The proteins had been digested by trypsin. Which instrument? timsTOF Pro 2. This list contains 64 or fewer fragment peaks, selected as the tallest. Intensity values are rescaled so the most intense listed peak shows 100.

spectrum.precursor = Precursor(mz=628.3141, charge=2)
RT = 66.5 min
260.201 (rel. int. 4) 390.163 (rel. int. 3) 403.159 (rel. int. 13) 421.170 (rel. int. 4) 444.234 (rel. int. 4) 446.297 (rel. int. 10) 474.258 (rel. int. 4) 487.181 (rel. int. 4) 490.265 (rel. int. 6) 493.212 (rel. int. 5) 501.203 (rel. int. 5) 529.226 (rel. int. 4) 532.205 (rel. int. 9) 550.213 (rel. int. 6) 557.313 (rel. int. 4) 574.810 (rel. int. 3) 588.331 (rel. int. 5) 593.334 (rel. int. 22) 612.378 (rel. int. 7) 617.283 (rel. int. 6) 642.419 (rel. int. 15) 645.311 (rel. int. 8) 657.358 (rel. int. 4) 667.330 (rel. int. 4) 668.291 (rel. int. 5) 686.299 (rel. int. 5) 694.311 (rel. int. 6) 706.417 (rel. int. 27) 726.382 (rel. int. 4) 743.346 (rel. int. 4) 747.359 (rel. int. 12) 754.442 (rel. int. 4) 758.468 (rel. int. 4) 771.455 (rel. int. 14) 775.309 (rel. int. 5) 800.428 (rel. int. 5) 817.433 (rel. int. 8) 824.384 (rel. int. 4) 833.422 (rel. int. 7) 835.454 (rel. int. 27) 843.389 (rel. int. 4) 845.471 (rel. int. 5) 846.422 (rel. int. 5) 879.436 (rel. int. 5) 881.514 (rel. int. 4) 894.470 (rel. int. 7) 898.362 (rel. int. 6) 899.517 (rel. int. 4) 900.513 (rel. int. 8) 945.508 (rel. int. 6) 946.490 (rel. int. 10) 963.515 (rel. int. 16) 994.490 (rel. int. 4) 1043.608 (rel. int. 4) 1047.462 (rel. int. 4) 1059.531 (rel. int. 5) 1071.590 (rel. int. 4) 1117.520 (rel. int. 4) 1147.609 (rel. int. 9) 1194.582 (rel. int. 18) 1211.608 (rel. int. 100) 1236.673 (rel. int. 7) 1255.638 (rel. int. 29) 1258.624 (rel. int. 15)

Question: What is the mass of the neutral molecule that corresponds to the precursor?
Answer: The m/z less the proton mass (1.00728), all multiplied by 2, is 1254.614 Da.

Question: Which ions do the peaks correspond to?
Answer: {"y2": 260.201, "y4": 446.297, "y5": 593.334, "y6": 706.417, "y7": 835.454, "y8": 963.515, "b3": 421.170, "b4": 550.213, "y6-CH4SO": 642.419, "y7-CH4SO": 771.455, "y8-CH4SO": 899.517, "y8-H2O": 945.508, "y8-NH3": 946.490, "b3-H2O": 403.159, "b4-H2O": 532.205}

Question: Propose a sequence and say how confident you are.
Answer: EYQELM(+15.99)SVKL
Certainty: 99%

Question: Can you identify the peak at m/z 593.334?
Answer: m/z 593.334 is due to y5, that is, the last 5 residues (MSVKL), charge 1+.

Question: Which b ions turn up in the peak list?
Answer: b3 and b4.